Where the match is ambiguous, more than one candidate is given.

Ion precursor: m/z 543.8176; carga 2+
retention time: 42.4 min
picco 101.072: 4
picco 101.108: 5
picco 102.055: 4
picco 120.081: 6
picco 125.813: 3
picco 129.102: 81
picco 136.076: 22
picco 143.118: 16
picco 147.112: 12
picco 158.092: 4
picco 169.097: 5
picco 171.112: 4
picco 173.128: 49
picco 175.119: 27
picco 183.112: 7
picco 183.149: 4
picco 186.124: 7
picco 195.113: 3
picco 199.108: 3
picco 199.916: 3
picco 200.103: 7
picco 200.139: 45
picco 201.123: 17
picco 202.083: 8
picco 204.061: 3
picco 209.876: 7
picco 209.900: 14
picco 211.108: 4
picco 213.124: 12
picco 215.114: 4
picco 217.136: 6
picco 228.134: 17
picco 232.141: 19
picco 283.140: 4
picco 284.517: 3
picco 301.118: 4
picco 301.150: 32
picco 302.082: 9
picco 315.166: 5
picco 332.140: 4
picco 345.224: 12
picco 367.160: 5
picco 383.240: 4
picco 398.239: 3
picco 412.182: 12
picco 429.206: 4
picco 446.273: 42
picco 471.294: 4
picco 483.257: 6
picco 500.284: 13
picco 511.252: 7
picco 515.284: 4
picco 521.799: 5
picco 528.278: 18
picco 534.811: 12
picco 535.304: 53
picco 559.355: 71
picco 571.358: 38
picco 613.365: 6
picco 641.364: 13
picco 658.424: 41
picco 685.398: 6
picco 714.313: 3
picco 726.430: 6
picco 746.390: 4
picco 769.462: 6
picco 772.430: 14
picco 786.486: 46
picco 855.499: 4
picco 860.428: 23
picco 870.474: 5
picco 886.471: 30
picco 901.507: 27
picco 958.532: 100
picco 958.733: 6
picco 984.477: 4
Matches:
- KGDQVITIGR (prob. 99%)
Mods: none | Molecular formula: C46H83N15O15 | Share of listed intensity explained: 59% | Bonds covered: 9 of 9 | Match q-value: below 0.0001 | Protein: Preprotein translocase subunit YajC (BSQ49_03580, A0A3Q8C913) | Protein positions: 42-51 | Neutral mass: 1085.621 Da | Order not fixed by the main ion series: none
Interpreted peaks: 101.072 is Q immonium, 101.108 is a(1), 143.118 is int(IG-CO), 158.092 is y(1)-NH3, 169.097 is b(2)-NH3, 171.112 is int(IG), 175.119 is y(1), 186.124 is b(2), 200.139 is int(QV-CO), 215.114 is y(2)-NH3, 228.134 is int(QV), 232.141 is y(2), 283.140 is b(3)-H2O, 301.150 is b(3), 345.224 is y(3), 412.182 is b(4)-NH3, 429.206 is b(4), 446.273 is y(4), 500.284 is a(5), 511.252 is b(5)-NH3, 528.278 is b(5), 534.811 is parent-H2O 2+, 535.304 is parent-NH3 2+, 559.355 is y(5), 613.365 is a(6), 641.364 is b(6), 658.424 is y(6), 769.462 is y(7)-NH3, 786.486 is y(7), 855.499 is b(8), 901.507 is y(8), 958.532 is y(9)

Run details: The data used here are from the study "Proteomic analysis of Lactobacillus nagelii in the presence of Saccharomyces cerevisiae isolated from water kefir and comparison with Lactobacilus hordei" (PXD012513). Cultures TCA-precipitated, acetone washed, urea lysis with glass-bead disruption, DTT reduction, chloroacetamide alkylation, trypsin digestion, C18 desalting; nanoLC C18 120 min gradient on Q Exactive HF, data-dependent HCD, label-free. Protein digestion was performed with trypsin. Mass spectrometer: Q Exactive HF. Fragmentation method: HCD.